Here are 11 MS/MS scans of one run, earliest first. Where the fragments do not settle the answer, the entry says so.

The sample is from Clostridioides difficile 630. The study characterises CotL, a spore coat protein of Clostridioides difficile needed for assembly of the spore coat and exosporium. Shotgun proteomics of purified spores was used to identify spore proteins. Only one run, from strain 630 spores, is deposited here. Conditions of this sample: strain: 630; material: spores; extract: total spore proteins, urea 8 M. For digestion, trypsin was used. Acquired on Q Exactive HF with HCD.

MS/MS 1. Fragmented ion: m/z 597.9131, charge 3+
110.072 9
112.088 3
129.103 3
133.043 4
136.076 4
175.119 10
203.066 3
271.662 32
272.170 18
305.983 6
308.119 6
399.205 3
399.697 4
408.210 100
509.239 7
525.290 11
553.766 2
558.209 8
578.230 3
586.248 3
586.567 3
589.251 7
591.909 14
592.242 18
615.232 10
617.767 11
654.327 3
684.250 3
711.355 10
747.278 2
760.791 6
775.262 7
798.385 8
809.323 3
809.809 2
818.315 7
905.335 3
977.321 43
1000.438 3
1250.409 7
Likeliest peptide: RGSN(-nh3)C(cam)GC(cam)SDSGENRPR
Assignment confidence: likely, 70%
Next best: none
Explained peaks: y1 175.119, y2 272.170, y4(2+) 271.662, y7(2+) 408.210, y9(2+) 509.239, y10(2+) 589.251, y11(2+) 617.767, y15(2+) 818.315, b5 558.209, b6 615.232, b6(2+) 308.119, b7 775.262, b9 977.321, b12 1250.409, b14(2+) 760.791, y4-NH3 525.290, y5-NH3 654.327, y6-NH3 711.355, y7-NH3 798.385, y7-H2O(2+) 399.205, y7-NH3(2+) 399.697, y9-NH3 1000.438, y15-NH3(2+) 809.809, prec-H2O(3+) 591.909, prec-NH3(3+) 592.242, internal-SD 203.066, immonium R-NH3 112.088, immonium C(cam) 133.043

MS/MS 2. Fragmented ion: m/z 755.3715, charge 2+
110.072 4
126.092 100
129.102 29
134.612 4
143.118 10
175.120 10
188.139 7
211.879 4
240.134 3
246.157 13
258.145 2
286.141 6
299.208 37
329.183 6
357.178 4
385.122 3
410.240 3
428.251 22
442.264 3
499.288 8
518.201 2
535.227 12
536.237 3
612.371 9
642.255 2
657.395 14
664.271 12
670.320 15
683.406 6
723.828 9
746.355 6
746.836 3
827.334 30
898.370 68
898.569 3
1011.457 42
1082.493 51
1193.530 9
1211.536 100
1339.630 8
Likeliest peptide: K(ac)KEALAYEC(cam)EAR
Assignment confidence: toss-up, 50%
Next best: (ac)-KKEALAYEC(cam)EAR [toss-up, 40%]
Explained peaks (best match): y1 175.120, y2 246.157, y4 535.227, y5 664.271, y6 827.334, y7 898.370, y8 1011.457, y9 1082.493, y10 1211.536, y11 1339.630, y11(2+) 670.320, b2 299.208, b3 428.251, b4 499.288, b5 612.371, b6 683.406, y4-NH3 518.201, y10-H2O 1193.530, b3-H2O 410.240, a1 143.118, internal-KE-H2O 240.134, internal-KE 258.145, internal-KEA 329.183, internal-KEAL 442.264, immonium K(ac)-NH3 126.092

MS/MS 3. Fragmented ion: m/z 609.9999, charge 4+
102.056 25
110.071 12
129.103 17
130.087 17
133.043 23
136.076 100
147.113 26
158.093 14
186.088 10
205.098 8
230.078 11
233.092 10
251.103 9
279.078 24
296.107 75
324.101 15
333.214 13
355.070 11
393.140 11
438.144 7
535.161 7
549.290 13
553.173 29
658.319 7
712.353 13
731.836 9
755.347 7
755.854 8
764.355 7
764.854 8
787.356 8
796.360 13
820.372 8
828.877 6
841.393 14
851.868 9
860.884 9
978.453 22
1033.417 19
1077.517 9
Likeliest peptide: C(cam)YNDYEEM(ox)THVHEYSESVK with an M+1 precursor
Assignment confidence: near certain, 99%
Next best: none
Modifications: carbamidomethylation on C1 and oxidation on M8
Explained peaks: y1 147.113, y3 333.214, y5 549.290, y6 712.353, y7 841.393, y8 978.453, y9 1077.517, y11(2+) 658.319, y12(2+) 731.836, y13(2+) 796.360, y14(2+) 860.884, b2 324.101, b3 438.144, b4 553.173, y1-H2O 129.103, y1-NH3 130.087, y13-CH4SO(2+) 764.355, y13-H2O(2+) 787.356, y14-CH4SO(2+) 828.877, y14-H2O(2+) 851.868, b4-H2O 535.161, a1 133.043, a2 296.107, internal-ND 230.078, internal-YS-H2O 233.092, internal-YS 251.103, internal-YND 393.140, immonium E 102.056, immonium H 110.071, immonium Y 136.076, y13-CH4SO(2+)+i 764.854

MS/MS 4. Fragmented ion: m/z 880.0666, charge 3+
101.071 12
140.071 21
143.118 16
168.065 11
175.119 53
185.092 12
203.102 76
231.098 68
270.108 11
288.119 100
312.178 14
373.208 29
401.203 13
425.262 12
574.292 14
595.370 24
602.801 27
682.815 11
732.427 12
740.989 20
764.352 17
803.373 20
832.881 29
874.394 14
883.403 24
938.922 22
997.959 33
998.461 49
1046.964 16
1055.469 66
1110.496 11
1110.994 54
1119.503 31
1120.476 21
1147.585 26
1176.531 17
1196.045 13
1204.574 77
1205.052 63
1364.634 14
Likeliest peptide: TEGLQDTQTHYC(cam)PGC(cam)TH(cam)GIIHR
Assignment confidence: long shot, 20%
Next best: TEGLQDTQTH(cam)YC(cam)PGC(cam)THGIIHR [long shot, 15%]
Explained peaks (best match): y1 175.119, y2 312.178, y3 425.262, y5 595.370, y10(2+) 602.801, y11 1364.634, y11(2+) 682.815, y12(2+) 764.352, y13(2+) 832.881, y14(2+) 883.403, y16(2+) 997.959, y17(2+) 1055.469, y18(2+) 1119.503, y20(3+) 803.373, b2 231.098, b3 288.119, b4 401.203, y15-NH3(2+) 938.922, y17-NH3(2+) 1046.964, y18-H2O(2+) 1110.496, y18-NH3(2+) 1110.994, y20-NH3(2+) 1196.045, b3-H2O 270.108, a2 203.102, a4 373.208, prec-NH3(3+) 874.394, immonium Q 101.071, y16(2+)+i 998.461

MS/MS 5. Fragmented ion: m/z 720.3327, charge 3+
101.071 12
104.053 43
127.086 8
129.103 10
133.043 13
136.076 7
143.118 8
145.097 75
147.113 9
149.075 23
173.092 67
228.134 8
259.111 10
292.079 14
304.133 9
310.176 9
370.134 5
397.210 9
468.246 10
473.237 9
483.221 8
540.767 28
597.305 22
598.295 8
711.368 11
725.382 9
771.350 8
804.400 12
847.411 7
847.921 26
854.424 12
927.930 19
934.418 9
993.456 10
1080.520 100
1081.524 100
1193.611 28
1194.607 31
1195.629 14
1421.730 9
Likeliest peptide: TAMC(cam)SGEGGILPEEKEASYK with an M+2 precursor
Assignment confidence: near certain, 99%
Next best: none
Modifications: carbamidomethylation on C4
Explained peaks: y1 147.113, y2 310.176, y3 397.210, y4 468.246, y6 725.382, y7 854.424, y9 1080.520, y9(2+) 540.767, y10 1193.611, y10(2+) 597.305, y16(2+) 847.411, b2 173.092, b3 304.133, y1-H2O 129.103, a2 145.097, internal-GGI 228.134, internal-MC(cam) 292.079, immonium M 104.053, immonium C(cam) 133.043, immonium Y 136.076, y9+i 1081.524, y10+i 1194.607

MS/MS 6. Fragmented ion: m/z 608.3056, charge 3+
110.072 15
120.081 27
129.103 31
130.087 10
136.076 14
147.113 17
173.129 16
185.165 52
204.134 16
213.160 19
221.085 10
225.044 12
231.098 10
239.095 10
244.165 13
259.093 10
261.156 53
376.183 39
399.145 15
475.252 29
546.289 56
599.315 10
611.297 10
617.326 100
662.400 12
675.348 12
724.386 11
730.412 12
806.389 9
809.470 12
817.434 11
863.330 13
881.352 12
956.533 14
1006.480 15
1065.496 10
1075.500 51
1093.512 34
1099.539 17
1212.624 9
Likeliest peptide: IVTC(cam)HLGN(-nh3)GASIAAVDGGK
Assignment confidence: likely, 70%
Next best: none
Explained peaks: y1 147.113, y2 204.134, y3 261.156, y4 376.183, y5 475.252, y6 546.289, y7 617.326, y8 730.412, y13 1099.539, y14 1212.624, y15(2+) 675.348, b2 213.160, b5 611.297, b6 724.386, b10 1006.480, b11 1093.512, y1-H2O 129.103, y1-NH3 130.087, y7-H2O 599.315, b11-H2O 1075.500, a2 185.165, internal-TC(cam)H 399.145, immonium H 110.072

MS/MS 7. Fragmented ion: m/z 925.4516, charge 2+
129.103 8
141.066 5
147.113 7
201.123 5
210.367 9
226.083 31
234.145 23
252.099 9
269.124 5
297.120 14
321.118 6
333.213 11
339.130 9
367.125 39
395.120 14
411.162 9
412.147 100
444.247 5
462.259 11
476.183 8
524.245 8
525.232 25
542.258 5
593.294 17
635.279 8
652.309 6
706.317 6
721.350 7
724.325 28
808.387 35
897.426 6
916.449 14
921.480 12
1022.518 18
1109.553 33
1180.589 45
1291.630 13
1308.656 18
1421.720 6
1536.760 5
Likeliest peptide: unassigned

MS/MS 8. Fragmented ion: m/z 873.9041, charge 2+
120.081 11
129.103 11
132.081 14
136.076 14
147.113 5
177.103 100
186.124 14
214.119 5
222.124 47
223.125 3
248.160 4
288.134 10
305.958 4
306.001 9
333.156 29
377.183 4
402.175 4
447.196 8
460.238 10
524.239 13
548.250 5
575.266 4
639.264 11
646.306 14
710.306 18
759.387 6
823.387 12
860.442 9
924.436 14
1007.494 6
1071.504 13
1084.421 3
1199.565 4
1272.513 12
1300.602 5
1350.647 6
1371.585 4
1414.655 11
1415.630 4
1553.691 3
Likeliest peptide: (cam)-FQNTQFTIADM(ox)ETK
Assignment confidence: likely, 70%
Next best: none
Explained peaks: y1 147.113, y2 248.160, y4 524.239, y5 639.264, y6 710.306, y9 1071.504, y10 1199.565, y11 1300.602, y12 1414.655, b2 333.156, b3 447.196, b4 548.250, b6 823.387, b7 924.436, y1-H2O 129.103, y4-CH4SO 460.238, y5-CH4SO 575.266, y6-CH4SO 646.306, y7-CH4SO 759.387, y8-CH4SO 860.442, y12-CH4SO 1350.647, a1 177.103, internal-TQF 377.183, immonium F 120.081

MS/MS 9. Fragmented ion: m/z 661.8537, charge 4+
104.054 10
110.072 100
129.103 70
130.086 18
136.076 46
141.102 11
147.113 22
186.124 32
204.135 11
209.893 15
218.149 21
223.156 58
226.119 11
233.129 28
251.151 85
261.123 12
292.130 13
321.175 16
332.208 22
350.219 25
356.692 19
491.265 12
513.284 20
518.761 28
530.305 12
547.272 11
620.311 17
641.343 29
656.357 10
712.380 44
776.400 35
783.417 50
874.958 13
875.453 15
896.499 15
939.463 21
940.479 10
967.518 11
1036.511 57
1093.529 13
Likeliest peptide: HLVYQAAINK(cam)DLGKPYGVEAAMAK
Assignment confidence: long shot, 35%
Next best: HLVYQAAINKDLGK(cam)PYGVEAAMAK [long shot, 35%]; HLVYQAAINKD(cam)LGKPYGVEAAMAK [long shot, 5%]
Explained peaks (best match): y1 147.113, y2 218.149, y5 491.265, y6 620.311, y8 776.400, y9 939.463, y10 1036.511, y10(2+) 518.761, y16(2+) 874.958, b2 251.151, b3 350.219, b4 513.284, b5 641.343, b5(2+) 321.175, b6 712.380, b6(2+) 356.692, b7 783.417, b8 896.499, y1-H2O 129.103, y1-NH3 130.086, b3-H2O 332.208, a2 223.156, internal-GK 186.124, internal-PY-CO 233.129, internal-PY 261.123, internal-YQ 292.130, immonium M 104.054, immonium H 110.072, immonium Y 136.076, y16(2+)+i 875.453

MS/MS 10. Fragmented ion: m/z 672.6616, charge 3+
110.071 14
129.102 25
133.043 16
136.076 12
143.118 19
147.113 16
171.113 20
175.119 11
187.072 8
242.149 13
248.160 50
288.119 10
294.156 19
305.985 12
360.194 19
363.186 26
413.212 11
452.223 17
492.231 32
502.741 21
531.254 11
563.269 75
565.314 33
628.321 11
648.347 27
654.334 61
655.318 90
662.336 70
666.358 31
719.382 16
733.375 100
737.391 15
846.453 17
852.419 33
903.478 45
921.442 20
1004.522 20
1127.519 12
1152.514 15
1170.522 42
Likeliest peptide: (carb)-IHTGLTADC(cam)TGLAVAEDTK
Assignment confidence: very likely, 85%
Next best: none
Modifications: carbamylation on the N-terminus and carbamidomethylation on C9
Error: +0.0 ppm
Explained peaks: y1 147.113, y2 248.160, y3 363.186, y4 492.231, y5 563.269, y6 662.336, y7 733.375, y8 846.453, y9 903.478, y10 1004.522, b2 294.156, b4 452.223, b5 565.314, b6 666.358, b7 737.391, b8 852.419, b11 1170.522, y18-H2O(2+) 921.442, b6-H2O 648.347, b7-H2O 719.382, b7-H2O(2+) 360.194, b11-H2O 1152.514, a1 129.102, internal-GL-CO 143.118, internal-GL 171.113, internal-AD 187.072, internal-GLA 242.149, internal-TAD 288.119, immonium H 110.071, immonium C(cam) 133.043

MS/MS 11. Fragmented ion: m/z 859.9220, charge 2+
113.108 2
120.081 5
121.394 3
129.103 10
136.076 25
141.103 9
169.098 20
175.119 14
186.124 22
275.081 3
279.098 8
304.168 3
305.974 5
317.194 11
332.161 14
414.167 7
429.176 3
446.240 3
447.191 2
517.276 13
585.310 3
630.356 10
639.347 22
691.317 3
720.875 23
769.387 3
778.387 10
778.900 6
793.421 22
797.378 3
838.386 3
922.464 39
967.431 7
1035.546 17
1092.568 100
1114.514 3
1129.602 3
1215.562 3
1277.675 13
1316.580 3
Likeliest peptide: YNYK(cm)GIEYLAEAAR
Assignment confidence: likely, 70%
Next best: none
Explained peaks: y1 175.119, y3 317.194, y4 446.240, y5 517.276, y6 630.356, y7 793.421, y8 922.464, y9 1035.546, y10 1092.568, y13(2+) 778.387, b6 797.378, y13-H2O(2+) 769.387, immonium Y 136.076